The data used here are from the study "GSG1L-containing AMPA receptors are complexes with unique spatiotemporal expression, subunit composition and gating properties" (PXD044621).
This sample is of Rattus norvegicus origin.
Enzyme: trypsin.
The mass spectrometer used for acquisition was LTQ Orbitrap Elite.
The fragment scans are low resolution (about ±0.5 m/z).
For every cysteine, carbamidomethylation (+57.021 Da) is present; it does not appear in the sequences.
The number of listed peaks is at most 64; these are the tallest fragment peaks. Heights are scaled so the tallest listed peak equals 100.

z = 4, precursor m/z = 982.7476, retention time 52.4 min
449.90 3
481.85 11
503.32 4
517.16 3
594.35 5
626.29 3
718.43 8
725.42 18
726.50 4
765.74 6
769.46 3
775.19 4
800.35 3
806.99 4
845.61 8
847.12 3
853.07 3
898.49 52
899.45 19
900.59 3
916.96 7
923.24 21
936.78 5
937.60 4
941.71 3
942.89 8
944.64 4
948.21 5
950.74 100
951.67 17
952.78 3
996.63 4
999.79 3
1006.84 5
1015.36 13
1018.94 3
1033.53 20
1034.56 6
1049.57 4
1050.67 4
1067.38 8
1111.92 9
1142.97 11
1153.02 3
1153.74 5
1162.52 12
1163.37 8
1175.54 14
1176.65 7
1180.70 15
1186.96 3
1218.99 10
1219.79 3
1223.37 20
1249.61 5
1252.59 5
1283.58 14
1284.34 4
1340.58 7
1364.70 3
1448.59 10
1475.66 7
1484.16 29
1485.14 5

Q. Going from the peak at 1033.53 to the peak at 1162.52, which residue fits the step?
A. Peak-to-peak difference 128.99; matches glutamate (E), residue mass 129.04.

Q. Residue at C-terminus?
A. The residue is arginine (R).

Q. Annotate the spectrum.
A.
481.85	y(8)^2
503.32	y(4)
626.29	b(5)
718.43	y(6)
725.42	b(6)
726.50	b(6) M+1
845.61	b(15)^2
950.74	b(17)^2
1015.36	y(18)^2
1033.53	y(9)
1034.56	y(9) M+1
1111.92	b(20)^2
1142.97	b(31)^3
1162.52	y(10)
1163.37	y(10) M+1
1218.99	b(22)^2 or y(33)-H2O^3
1249.61	y(11)
1283.58	b(23)^2
1448.59	b(26)^2
1475.66	y(13)-NH3
1484.16	b(27)^2

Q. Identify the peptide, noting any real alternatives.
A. RVEIQVPKPAEAPNCPLPPQTLENSEAPM[Oxidation]SQLQSR (confidence 99%)

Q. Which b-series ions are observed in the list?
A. b5, b6, b15, b17, b20, b23, b26, b27 and b31.

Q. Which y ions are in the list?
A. y4, y6, y8, y9, y10, y11 and y18.

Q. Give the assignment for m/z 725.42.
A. At m/z 725.42 the ion is b(6), which denotes the first 6 residues (RVEIQV), charge 1+.

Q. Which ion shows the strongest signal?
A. The identity of the m/z 950.74 peak is b(17)^2: the first 17 residues (RVEIQVPKPAEAPNCPL), charge 2+.